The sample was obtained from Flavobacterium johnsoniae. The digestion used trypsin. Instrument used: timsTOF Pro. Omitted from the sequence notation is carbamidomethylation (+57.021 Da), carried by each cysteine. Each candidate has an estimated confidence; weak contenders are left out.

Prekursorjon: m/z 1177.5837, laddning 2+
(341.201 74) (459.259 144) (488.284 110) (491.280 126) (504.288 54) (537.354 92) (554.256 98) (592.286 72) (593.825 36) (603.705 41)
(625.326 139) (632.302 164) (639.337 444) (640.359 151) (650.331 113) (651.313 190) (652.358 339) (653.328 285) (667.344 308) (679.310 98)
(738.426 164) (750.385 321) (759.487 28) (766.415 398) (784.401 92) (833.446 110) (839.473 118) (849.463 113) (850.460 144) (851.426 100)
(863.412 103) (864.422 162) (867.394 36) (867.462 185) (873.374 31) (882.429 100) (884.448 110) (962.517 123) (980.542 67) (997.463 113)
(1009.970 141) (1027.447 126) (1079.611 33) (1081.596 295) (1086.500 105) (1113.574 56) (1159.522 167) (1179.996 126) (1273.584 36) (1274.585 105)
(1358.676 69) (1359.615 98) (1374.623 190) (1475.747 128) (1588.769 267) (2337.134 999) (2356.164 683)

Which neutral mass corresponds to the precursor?
A neutral mass of 2353.153 Da follows from (m/z − 1.00728) × 2.

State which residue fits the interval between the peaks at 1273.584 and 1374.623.
A difference of 101.039 is observed; it matches threonine (T), residue mass 101.048.

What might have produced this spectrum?
LNLYYVTLTNYDETYQNVK, very high, 99%

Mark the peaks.
766.415 -> b6, 667.344 -> b5, 1081.596 -> b9, 1588.769 -> y13, 1374.623 -> y11, 867.462 -> b7, 1159.522 -> y9, 864.422 -> y7-NH3, 962.517 -> b8-H2O, 839.473 -> a7, 650.331 -> b5-NH3, 849.463 -> b7-H2O, 488.284 -> y4, 863.412 -> y7-H2O, 679.310 -> y11-NH3 2+, 1358.676 -> b11, 980.542 -> b8, 504.288 -> b4, 1273.584 -> y10

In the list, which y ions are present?
y4, y9, y10, y11 and y13.

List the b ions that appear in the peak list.
b4, b5, b6, b7, b8, b9 and b11.

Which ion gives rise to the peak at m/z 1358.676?
The peak at m/z 1358.676 belongs to b11, i.e. the first 11 residues (LNLYYVTLTNY), charge 1+.